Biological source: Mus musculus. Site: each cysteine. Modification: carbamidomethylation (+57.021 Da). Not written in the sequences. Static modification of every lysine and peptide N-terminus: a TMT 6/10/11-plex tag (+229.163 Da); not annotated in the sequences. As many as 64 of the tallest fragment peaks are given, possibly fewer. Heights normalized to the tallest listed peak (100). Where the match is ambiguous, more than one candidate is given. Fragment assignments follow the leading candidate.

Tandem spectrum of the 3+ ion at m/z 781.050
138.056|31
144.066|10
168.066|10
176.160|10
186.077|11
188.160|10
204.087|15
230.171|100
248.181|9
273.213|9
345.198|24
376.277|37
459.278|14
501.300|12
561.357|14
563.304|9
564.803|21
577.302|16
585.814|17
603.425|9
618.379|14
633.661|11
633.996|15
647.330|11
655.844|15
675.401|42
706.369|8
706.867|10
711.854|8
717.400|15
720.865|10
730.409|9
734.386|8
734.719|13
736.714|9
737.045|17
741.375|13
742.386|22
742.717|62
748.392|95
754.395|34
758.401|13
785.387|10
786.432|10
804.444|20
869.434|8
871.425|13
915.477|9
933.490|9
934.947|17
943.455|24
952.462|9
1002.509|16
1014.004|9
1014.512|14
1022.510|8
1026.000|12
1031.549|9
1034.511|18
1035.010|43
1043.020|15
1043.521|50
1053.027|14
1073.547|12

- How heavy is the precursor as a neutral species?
  Evaluating 3 × (m/z − 1.00728) gives 2340.128 Da.

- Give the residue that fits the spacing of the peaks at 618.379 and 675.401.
  Peak-to-peak difference 57.022; matches glycine (G), residue mass 57.021.

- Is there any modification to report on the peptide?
  Yes. To report: phosphorylation on S9.

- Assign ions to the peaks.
  - 230.171: tag ion
- 748.392: precursor-H3PO4 3+
- 675.401: y5
- 376.277: y1
- 345.198: b1
- 804.444: y6
- 585.814: b7 2+
- 577.302: b7-NH3 2+
- 1002.509: y8-H3PO4
- 655.844: b9-H3PO4 2+
- 561.357: y3
- 618.379: y4
- 1014.512: b6
- 758.401: b4
- 741.375: b4-NH3
- 1073.547: y9-H3PO4
- 501.300: b2
- 786.432: y6-H2O
- 933.490: y7
- 730.409: a4
- 915.477: y7-H2O
- 869.434: b5-NH3

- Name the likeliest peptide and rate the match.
  DRQEQQRAS(+79.97)EEGGGQK
Reliability: 99%

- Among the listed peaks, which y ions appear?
  y1, y3, y4, y5, y6 and y7.

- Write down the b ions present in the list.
  b1, b2, b4, b6 and b7.